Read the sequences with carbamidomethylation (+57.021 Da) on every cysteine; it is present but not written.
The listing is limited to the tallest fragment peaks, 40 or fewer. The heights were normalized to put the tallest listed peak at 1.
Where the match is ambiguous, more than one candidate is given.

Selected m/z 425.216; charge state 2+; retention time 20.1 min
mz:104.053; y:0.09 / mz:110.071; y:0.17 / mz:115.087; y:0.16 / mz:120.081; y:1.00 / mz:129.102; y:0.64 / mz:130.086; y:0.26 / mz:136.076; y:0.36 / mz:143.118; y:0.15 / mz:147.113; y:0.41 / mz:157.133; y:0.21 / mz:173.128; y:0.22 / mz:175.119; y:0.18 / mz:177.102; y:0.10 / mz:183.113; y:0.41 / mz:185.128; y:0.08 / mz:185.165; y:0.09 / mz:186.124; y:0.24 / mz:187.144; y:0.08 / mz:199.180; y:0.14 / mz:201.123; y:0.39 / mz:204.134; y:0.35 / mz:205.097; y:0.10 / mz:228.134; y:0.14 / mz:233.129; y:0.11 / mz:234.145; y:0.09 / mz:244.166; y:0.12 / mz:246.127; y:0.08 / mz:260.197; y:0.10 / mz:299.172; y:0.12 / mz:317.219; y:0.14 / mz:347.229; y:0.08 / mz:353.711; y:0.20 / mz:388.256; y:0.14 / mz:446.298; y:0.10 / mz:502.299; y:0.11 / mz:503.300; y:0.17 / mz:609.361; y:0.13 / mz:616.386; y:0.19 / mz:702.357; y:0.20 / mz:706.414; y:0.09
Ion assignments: {"y1": 147.113, "y2": 234.145, "y7": 702.357, "b2": 205.097, "y1-H2O": 129.102, "y1-NH3": 130.086, "a2": 177.102, "imm F": 120.081}
Sequences that fit:
#1 FGGPAWSK (confident, 98%)
PTMs: none
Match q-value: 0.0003
Neutral mass: 848.417 Da
Stretches of unproven order: G3-W6

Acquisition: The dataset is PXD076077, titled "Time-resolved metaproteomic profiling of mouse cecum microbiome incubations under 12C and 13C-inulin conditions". enzyme=trypsin. Instrument: Orbitrap Fusion (fragmentation by HCD).